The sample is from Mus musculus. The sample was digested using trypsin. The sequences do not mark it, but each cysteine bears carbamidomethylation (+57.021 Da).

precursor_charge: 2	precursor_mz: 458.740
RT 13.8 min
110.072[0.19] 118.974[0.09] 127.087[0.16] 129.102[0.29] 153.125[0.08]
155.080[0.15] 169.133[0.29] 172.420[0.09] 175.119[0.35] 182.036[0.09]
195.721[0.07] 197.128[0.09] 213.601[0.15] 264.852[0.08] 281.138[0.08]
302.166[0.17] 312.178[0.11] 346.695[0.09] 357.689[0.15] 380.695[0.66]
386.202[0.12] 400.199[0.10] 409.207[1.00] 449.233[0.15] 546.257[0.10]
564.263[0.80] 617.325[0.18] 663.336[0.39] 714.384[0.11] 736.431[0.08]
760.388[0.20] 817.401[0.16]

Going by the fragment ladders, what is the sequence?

The precursor ion at m/z 458.740 carries charge 2+, so its neutral mass is 915.465 Da.

y ladder, read from the C-terminal end, beginning with water plus a proton (19.018):
y1 175.119: +156.101 = R
y2 312.178: +137.059 = H
y3 449.233: +137.055 = H
y4 564.263: +115.030 = a gap consistent with D
y5 663.336: +99.073 = V
y6 760.388: +97.052 = P
y7 817.401: +57.013 = G
The whole peptide (MH+) lies 99.07 above the last y ion, matching V

These steps get as far as VGPV<115.030>HHR, leaving the gaps open.

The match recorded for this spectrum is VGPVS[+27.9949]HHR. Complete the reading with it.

Gap 115.030 -> S[+27.9949] (115.027)
The whole peptide comes to 915.467 Da, against 915.465 measured.

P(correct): 90%
Peak annotations: {"H immonium": 110.072, "int(GP-CO)": 127.087, "a(2)": 129.102, "int(GP)": 155.080, "int(PV-CO)": 169.133, "y(1)": 175.119, "int(PV)": 197.128, "y(2)": 312.178, "y(6)^2": 380.695, "y(7)-H2O^2": 400.199, "y(7)^2": 409.207, "y(3)": 449.233, "y(4)-H2O": 546.257, "y(4)": 564.263, "y(5)": 663.336, "y(6)": 760.388, "y(7)": 817.401}